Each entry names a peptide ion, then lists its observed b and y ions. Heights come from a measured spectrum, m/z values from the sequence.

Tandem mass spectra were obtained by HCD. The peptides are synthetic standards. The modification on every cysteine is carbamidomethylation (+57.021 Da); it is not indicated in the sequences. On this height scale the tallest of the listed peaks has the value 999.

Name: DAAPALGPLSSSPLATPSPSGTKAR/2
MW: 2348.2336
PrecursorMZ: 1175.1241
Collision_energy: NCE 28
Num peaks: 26
175.1190 32 y_1
258.1085 64 b_3
426.1983 161 b_5
539.2824 129 b_6
596.3038 129 b_7
716.4050 97 y_7
806.4407 32 b_9
877.4758 193 y_18²⁺
893.4727 64 b_10
900.4897 483 y_9
905.9865 322 y_19²⁺
962.5286 193 y_20²⁺
1001.5374 193 y_10
1046.5735 999 y_22²⁺
1067.5367 32 b_12
1072.5746 97 y_11
1082.0920 129 y_23²⁺
1117.6106 161 y_24²⁺
1282.7114 322 y_13
1348.7107 32 b_15
1369.7434 129 y_14
1449.7584 32 b_16
1456.7754 161 y_15
1543.8075 129 y_16
1753.9443 129 y_18
1810.9657 193 y_19

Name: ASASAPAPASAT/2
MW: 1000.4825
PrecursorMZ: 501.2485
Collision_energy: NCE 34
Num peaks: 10
120.0655 999 y_1
159.0764 539 b_2
191.1026 290 y_2
230.1135 190 b_3
317.1456 200 b_4
388.1827 130 b_5
446.2245 470 y_5
556.2725 190 b_7
614.3144 120 y_7
772.3835 170 y_9

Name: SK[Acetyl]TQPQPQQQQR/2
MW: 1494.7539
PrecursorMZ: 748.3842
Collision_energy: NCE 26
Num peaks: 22
175.1190 50 y_1
258.1448 490 b_2
303.1775 50 y_2
359.1925 220 b_3
392.7067 20 y_6²⁺
431.2361 70 y_3
469.2405 190 b_8²⁺
487.2511 230 b_4
505.2623 210 y_8²⁺
559.2947 60 y_4
569.2916 50 y_9²⁺
584.3038 10 b_5
619.8154 60 y_10²⁺
687.3533 20 y_5
712.3624 120 b_6
784.4060 509 y_6
912.4646 40 y_7
937.4738 10 b_8
1009.5174 999 y_8
1065.5323 20 b_9
1137.5759 80 y_9
1238.6237 140 y_10

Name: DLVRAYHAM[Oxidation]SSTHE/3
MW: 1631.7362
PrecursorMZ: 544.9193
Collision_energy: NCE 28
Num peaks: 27
148.0604 362 y_1
229.1183 99 b_2
285.1194 329 y_2
354.1369 44 y_6²⁺
386.1670 55 y_3
389.6554 176 y_7²⁺
428.2272 999 b_7²⁺
458.1849 154 y_8²⁺
463.7458 527 b_8²⁺
473.1991 55 y_4
484.2878 22 b_4
537.2635 351 b_9²⁺
539.7166 22 y_9²⁺
560.2311 285 y_5
575.2351 33 y_10²⁺
580.7795 121 b_10²⁺
624.2955 77 b_11²⁺
653.2856 55 y_11²⁺
674.8193 230 b_12²⁺
702.8199 99 y_12²⁺
707.2665 154 y_6
718.3882 296 b_6
743.3488 110 b_13²⁺
778.3036 209 y_7
855.4471 154 b_7
915.3625 11 y_8
926.4843 22 b_8

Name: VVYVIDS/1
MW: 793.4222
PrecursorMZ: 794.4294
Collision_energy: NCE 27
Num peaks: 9
199.1441 240 b_2
221.0768 40 y_2
334.1609 70 y_3
362.2074 999 b_3
433.2293 40 y_4
461.2758 599 b_4
574.3599 80 b_5
596.2926 80 y_5
689.3868 40 b_6

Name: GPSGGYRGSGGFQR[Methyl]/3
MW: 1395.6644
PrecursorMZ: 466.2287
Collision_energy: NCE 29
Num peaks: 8
155.0815 90 b_2
189.1346 20 y_1
242.1135 20 b_3
521.2649 40 y_9²⁺
549.7756 110 y_10²⁺
578.2863 360 y_11²⁺
621.8024 999 y_12²⁺
722.3580 20 y_7

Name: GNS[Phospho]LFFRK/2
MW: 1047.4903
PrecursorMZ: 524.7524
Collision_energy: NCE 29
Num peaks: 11
147.1128 160 y_1
172.0717 160 b_2
299.1790 40 y_4²⁺
303.2139 140 y_2
339.0700 70 b_3
355.7210 40 y_5²⁺
439.2202 90 y_6²⁺
450.2823 460 y_3
597.3508 999 y_4
710.4348 599 y_5
877.4332 60 y_6

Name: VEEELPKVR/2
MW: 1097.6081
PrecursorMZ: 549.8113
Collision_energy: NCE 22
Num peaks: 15
175.1190 130 y_1
229.1183 619 b_2
274.1874 30 y_2
358.1609 160 b_3
371.2345 70 y_6²⁺
435.7558 869 y_7²⁺
487.2035 230 b_4
499.3351 999 y_4
500.2771 559 y_8²⁺
600.2875 250 b_5
612.4191 310 y_5
741.4617 310 y_6
870.5043 789 y_7
924.5037 90 b_8
999.5469 90 y_8

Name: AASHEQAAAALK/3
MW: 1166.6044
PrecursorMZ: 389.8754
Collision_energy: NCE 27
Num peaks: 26
143.0815 480 b_2
147.1128 619 y_1
201.6392 20 y_4²⁺
237.1577 30 y_5²⁺
260.1969 519 y_2
312.6404 90 b_6²⁺
331.2340 350 y_3
348.1590 90 b_7²⁺
367.1725 50 b_4
383.6776 100 b_8²⁺
402.2711 589 y_4
419.1961 30 b_9²⁺
469.7563 500 y_9²⁺
473.3082 470 y_5
496.2150 80 b_5
513.2723 999 y_10²⁺
544.3453 260 y_6
548.7909 849 y_11²⁺
624.2736 430 b_6
672.4039 130 y_7
695.3107 480 b_7
766.3478 360 b_8
801.4465 430 y_8
837.3849 210 b_9
908.4221 20 b_10
938.5054 20 y_9

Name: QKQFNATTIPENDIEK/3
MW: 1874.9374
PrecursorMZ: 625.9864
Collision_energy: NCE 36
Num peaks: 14
147.1128 100 y_1
257.1608 20 b_2
276.1554 80 y_2
385.2194 30 b_3
389.2395 80 y_3
422.7060 220 y_7²⁺
504.2664 80 y_4
618.3093 170 y_5
646.3307 20 b_5
717.3679 20 b_6
747.3519 110 y_6
844.4047 999 y_7
957.4888 60 y_8
1058.5364 50 y_9

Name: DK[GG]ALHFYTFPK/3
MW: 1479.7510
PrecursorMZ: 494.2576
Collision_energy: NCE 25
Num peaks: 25
147.1128 40 y_1
244.1656 190 y_2
340.1797 150 b_5²⁺
358.1721 80 b_2
391.2340 40 y_3
401.7103 80 y_6²⁺
413.7140 50 b_6²⁺
429.2092 40 b_3
470.2398 310 y_7²⁺
492.2816 120 y_4
495.2456 20 b_7²⁺
526.7818 180 y_8²⁺
542.2933 40 b_4
545.7695 50 b_8²⁺
562.3004 999 y_9²⁺
619.3036 50 b_9²⁺
655.3450 230 y_5
679.3522 80 b_5
683.3693 90 y_10²⁺
802.4134 220 y_6
939.4723 40 y_7
1052.5564 10 y_8
1090.5316 20 b_8
1123.5935 30 y_9
1237.6000 10 b_9

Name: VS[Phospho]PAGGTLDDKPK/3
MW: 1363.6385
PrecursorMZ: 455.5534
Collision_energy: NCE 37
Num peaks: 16
147.1128 220 y_1
244.1656 999 y_2
267.0740 140 b_2
301.6609 30 y_5²⁺
358.2029 50 y_6²⁺
372.2605 340 y_3
437.2375 20 y_8²⁺
465.7482 30 y_9²⁺
487.2875 320 y_4
549.7931 20 y_11²⁺
602.3144 779 y_5
715.3985 210 y_6
816.4462 40 y_7
873.4677 80 y_8
930.4891 260 y_9
1001.5262 190 y_10

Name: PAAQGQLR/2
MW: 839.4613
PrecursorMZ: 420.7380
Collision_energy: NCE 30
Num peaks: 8
169.0972 410 b_2
175.1190 150 y_1
240.1343 170 b_3
288.2030 20 y_2
473.2831 280 y_4
601.3416 280 y_5
672.3787 999 y_6
743.4158 889 y_7

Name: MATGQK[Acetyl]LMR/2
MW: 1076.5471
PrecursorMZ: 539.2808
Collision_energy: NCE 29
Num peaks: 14
175.1190 210 y_1
203.0849 440 b_2
304.1326 140 b_3
306.1594 230 y_2
359.2074 40 y_5²⁺
387.7182 120 y_6²⁺
419.2435 260 y_3
438.2420 420 y_7²⁺
473.7606 70 y_8²⁺
589.3490 460 y_4
717.4076 260 y_5
774.4291 799 y_6
875.4767 999 y_7
946.5139 400 y_8